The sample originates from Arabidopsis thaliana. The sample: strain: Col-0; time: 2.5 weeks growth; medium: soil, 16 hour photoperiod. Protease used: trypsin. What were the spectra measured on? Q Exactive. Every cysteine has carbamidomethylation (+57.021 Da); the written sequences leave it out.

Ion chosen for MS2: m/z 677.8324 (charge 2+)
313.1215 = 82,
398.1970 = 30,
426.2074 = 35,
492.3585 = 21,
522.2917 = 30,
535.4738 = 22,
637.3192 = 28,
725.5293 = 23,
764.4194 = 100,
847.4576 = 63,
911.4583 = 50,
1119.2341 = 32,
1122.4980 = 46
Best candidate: ESNLM[+15.9949]LEEFVK
Match confidence: 90%
Formula: C59H95N13O21S | Error: +1.2 ppm | Backbone bonds with an ion: 3 of 10
Ion assignments: y4+ at 522.2917; y6+ at 764.4194; y7-CH4SO+ at 847.4576; y7+ at 911.4583